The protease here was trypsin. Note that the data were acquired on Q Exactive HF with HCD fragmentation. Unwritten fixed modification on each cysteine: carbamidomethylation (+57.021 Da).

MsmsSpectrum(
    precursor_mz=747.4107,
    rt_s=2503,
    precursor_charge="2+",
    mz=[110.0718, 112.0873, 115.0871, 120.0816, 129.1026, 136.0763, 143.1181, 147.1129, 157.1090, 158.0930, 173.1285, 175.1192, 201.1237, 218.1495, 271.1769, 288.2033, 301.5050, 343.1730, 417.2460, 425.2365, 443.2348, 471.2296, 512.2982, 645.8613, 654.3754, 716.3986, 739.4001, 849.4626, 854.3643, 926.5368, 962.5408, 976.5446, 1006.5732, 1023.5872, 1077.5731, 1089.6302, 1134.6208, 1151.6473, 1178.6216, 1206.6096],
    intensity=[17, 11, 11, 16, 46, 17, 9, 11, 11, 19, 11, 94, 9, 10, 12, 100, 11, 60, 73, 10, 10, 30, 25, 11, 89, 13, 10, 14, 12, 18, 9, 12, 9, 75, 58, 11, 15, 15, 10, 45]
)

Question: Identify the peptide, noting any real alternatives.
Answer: ADRQPPLALDELR
Chance of being right: 0.99
Alternatives: none found

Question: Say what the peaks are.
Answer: 288.2033 y2, 175.1192 y1, 654.3754 y11 2+, 1023.5872 y9, 417.2460 y3, 343.1730 b3, 1077.5731 b10, 1206.6096 b11, 471.2296 b4, 512.2982 y9 2+, 158.0930 y1-NH3, 926.5368 y8, 1134.6208 y10-NH3, 1151.6473 y10, 849.4626 b8, 716.3986 y6, 271.1769 y2-NH3, 157.1090 y1-H2O, 645.8613 y11-NH3 2+, 112.0873 imm(R-NH3), 443.2348 a4, 425.2365 b8 2+, 1178.6216 a11, 1006.5732 y9-NH3, 962.5408 b9

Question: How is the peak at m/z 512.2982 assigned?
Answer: mz=512.2982; ion=y9 2+; description=the last 9 residues (PPLALDELR), charge 2+

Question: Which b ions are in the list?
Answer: b3, b4, b8, b9, b10 and b11.

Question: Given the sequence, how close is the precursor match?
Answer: m/z calculated: 747.4072. Resulting error: +4.7 ppm.